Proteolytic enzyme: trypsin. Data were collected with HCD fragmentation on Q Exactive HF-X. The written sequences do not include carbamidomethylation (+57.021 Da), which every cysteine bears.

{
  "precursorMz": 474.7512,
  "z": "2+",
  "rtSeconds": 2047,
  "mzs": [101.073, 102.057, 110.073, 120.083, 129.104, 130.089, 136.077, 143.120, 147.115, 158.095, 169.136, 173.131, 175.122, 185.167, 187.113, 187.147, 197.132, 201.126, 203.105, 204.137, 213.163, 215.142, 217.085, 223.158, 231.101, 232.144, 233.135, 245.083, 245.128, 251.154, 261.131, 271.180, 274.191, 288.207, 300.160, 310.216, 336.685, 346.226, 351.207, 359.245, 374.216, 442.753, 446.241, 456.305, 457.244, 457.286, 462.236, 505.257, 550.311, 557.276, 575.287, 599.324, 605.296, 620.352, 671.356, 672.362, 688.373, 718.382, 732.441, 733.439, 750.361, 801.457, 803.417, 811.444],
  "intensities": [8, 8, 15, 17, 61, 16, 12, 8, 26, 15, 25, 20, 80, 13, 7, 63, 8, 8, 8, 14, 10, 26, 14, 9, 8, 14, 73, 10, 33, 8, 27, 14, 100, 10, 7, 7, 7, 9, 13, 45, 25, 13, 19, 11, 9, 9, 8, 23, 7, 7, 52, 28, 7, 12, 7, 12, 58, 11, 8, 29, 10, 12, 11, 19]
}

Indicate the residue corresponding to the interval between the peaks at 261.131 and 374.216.
Spacing 113.085 -> leucine or isoleucine (L/I), residue mass 113.084.

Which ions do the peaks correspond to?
{"274.191": "y2", "175.122": "y1", "233.135": "a2", "688.373": "y6", "575.287": "y5", "261.131": "b2", "374.216": "b3", "446.241": "y4", "158.095": "y1-NH3", "442.753": "parent-CH4SO++", "801.457": "y7", "197.132": "b2-CH4SO", "102.057": "Imm-E", "557.276": "y5-H2O", "310.216": "b3-CH4SO", "300.160": "internal IEG"}

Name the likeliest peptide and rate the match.
- M[+15.9949]LIEGDVR: 99%